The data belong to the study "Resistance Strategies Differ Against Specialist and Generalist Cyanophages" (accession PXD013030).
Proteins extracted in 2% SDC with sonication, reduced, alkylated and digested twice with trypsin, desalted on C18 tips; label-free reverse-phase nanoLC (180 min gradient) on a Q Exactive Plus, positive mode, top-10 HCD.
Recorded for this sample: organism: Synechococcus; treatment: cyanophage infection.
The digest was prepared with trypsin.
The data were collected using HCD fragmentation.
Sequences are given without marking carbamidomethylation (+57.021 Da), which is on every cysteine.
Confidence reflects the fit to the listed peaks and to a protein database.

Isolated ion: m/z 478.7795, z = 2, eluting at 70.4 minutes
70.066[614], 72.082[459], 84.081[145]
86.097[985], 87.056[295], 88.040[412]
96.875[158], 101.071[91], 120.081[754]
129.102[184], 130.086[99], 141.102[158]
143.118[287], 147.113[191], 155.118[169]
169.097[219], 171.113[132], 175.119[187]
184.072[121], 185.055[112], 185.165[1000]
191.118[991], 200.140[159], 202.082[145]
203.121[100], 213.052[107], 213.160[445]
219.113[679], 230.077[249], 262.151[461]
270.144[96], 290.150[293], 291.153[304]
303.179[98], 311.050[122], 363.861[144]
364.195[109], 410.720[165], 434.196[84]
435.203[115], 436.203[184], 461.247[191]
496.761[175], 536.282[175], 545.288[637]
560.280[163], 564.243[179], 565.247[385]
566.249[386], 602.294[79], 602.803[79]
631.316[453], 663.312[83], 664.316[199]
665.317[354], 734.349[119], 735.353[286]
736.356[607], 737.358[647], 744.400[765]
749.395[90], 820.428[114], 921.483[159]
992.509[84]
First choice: LVIAQEQR
Estimated probability: 0.99
Mods: none
Formula: C41H73N13O13
Mass error: -0.7 ppm
Explained intensity: 26%
Bonds covered: 5 of 7
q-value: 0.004
Interpreted peaks: 185.17 (a2+), 86.10 (immonium L/I), 744.40 (y6+), 72.08 (immonium V), 631.32 (y5+), 213.16 (b2+), 175.12 (y1+), 560.28 (y4+), 364.20 (y6-NH3++), 303.18 (y2+), 101.07 (immonium Q)